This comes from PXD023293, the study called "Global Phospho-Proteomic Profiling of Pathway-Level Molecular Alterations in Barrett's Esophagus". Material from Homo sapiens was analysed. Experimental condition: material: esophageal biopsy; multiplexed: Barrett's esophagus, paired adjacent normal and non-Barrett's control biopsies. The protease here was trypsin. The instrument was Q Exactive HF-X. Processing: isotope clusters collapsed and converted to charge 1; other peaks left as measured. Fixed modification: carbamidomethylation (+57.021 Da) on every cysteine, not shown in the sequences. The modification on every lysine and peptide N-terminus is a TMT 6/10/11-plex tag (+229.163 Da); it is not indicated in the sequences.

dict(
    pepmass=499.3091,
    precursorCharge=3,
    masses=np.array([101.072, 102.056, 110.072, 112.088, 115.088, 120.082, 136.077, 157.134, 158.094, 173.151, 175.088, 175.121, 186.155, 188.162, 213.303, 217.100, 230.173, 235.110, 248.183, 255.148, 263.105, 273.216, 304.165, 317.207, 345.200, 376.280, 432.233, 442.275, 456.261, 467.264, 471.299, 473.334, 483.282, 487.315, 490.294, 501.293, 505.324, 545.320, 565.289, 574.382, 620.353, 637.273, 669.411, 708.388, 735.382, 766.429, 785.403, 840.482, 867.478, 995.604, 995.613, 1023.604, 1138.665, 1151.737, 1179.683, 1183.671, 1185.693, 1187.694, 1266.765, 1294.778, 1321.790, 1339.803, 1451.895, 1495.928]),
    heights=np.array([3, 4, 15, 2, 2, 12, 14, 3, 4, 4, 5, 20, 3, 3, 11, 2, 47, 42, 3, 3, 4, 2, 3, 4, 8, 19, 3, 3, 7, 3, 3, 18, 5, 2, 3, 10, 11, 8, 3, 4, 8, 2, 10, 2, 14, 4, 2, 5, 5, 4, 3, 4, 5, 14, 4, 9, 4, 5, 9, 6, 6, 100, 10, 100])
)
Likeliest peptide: DGYKTPK
P(correct): 0.90
Runners-up: none in contention
Modifications: only the fixed ones
Formula: C60[13C]12H117N12[15N]3O18
Monoisotopic mass: 1494.9015 Da
Intensity explained: 36%
Bonds covered: 5 of 6
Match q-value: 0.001
Source protein: Phosphorylase b kinase regulatory subunit alpha, skeletal muscle isoform (PHKA1, P46020)
Protein positions: 299-305
Species: Homo sapiens
Neutral mass: 1494.905 Da
Order not shown by the fragments: G2-Y3
Fragment ions:
  136.077 imm. Y
  230.173 intact tag
  317.207 a1
  345.200 b1
  376.280 y1
  473.334 y2
  565.289 b3
  574.382 y3
  995.604 a5
  1023.604 b5
  1151.737 y6
  1495.928 precursor